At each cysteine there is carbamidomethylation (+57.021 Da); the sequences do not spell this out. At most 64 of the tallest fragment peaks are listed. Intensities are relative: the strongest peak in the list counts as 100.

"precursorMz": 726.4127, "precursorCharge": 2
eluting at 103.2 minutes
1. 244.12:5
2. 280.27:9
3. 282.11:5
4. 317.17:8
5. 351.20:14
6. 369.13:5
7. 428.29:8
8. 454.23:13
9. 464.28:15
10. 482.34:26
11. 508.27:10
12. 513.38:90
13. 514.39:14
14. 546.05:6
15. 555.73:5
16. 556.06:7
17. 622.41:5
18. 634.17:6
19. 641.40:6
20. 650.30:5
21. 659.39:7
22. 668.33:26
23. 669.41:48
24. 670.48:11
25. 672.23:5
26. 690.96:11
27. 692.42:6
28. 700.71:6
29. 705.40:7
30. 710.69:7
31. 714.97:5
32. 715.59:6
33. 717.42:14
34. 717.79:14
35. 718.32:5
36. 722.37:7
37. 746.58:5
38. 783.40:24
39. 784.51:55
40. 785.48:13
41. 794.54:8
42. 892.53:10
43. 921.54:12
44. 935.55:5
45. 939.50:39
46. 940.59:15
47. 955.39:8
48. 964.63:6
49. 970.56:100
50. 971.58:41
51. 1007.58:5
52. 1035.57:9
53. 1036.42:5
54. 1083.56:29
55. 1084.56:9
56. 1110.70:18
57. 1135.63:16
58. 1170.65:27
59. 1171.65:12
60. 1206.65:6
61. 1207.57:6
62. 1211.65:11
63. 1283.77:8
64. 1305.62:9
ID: APLSLWDGVPVAVK
Match probability: 0.99
Modified residues: none
Formula: C69H110N16O18
Theoretical neutral mass: 1450.8184 Da
Precursor mass error: -5.2 ppm
Matched intensity: 75%
Cleavages seen: 11 of 13
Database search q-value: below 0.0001
Neutral mass: 1450.811 Da
Assignments: 970.56 (y9), 513.38 (y5), 784.51 (y8), 669.41 (y7), 971.58 (y9 isotope), 939.50 (b9), 1083.56 (y10), 1170.65 (y11), 668.33 (b6), 482.34 (b5), 783.40 (b7), 1135.63 (b11), 464.28 (b5-H2O), 940.59 (b9 isotope), 717.42 (p-H2O++), 351.20 (b4-H2O), 514.39 (y5 isotope), 454.23 (a5), 785.48 (y8 isotope), 921.54 (b9-H2O), 1171.65 (y11 isotope), 670.48 (y7 isotope), 690.96 (y13++), 1084.56 (y10 isotope), 1305.62 (b13), 317.17 (y3), 1283.77 (y12), 1206.65 (b12), 282.11 (b3), 650.30 (b6-H2O), 369.13 (b4)

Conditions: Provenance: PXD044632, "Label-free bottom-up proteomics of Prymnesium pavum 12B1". The sample was taken from Prymnesium parvum. Recorded for this sample: strain: 12B1; material: lyophilized cell pellet; extract: tryptic peptides (urea/SDS lysate). Digestion enzyme: trypsin. The peptide ions were fragmented by CID; the mass spectrometer was Orbitrap Fusion. Fragment masses are of low resolution, good to about 0.5 m/z.